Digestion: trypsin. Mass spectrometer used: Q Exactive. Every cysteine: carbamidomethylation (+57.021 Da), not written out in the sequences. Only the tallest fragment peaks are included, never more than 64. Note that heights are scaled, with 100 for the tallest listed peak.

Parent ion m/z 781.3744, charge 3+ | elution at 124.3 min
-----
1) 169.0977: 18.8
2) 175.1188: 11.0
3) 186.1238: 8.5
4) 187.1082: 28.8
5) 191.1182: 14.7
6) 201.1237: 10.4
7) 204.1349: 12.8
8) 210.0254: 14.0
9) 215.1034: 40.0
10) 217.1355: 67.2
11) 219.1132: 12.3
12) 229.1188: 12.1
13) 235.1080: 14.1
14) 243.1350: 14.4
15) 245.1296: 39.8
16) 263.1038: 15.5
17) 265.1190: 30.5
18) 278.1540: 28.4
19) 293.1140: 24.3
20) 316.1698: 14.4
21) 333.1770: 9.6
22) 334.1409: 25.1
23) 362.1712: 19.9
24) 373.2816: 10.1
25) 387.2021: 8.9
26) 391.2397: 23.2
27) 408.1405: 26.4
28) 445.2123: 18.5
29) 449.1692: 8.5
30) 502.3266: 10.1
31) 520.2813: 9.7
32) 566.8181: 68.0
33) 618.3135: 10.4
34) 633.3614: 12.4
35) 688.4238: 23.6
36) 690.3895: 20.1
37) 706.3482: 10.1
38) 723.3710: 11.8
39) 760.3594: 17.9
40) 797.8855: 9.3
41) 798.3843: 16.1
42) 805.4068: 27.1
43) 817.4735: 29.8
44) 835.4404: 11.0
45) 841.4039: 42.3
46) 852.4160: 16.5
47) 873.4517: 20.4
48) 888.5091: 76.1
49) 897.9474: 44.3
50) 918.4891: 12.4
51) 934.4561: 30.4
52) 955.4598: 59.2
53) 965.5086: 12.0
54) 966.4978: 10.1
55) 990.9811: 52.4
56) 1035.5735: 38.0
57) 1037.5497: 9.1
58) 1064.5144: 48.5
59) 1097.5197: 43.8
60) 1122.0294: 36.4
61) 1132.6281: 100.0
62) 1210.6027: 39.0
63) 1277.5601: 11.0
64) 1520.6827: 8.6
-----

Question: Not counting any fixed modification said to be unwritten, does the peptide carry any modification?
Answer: No.

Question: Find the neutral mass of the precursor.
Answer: Using (m/z − 1.00728) × 3, the mass is 2341.101 Da.

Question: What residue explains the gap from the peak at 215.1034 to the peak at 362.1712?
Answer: A gap of 147.0678 fits phenylalanine (F), residue mass 147.0684.

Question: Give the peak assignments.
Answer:
y(2) +MK 278.1540
y(3) +L 391.2397
y(4) +E 520.2813
y(5) +L 633.3614
y(7) +MA 835.4404
y(10)++ +RED 618.3135
y(13)++ +MID 797.8855
y(14)++ +S 841.4039
y(15)++ +L 897.9474
y(16)++ +D 955.4598
y(17)++ +A 990.9811
y(18)++ +F 1064.5144
y(19)++ +D 1122.0294
b(2) +VD 215.1034
b(3) +F 362.1712
y(12)-H2O++ 723.3710
a(2) 187.1082
int. MAL 316.1698
int. DFA 334.1409
int. MALE 445.2123
int. DFAD 449.1692
y(13)++ isotope 798.3843

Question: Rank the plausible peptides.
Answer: VDFADLSMIDREDMALELMK [confident, 99%]
Probable co-eluting peptide: YEDLGKVEYLPFAESVELIK/3 at m/z 781.41, with b(2) 293.1140, y(3) 373.2816, b(3) 408.1405, y(4) 502.3266, y(6) 688.4238, b(7) 805.4068, y(7) 817.4735, y(8) 888.5091, b(8) 934.4561, y(9) 1035.5735, b(9) 1097.5197, y(10) 1132.6281, b(10) 1210.6027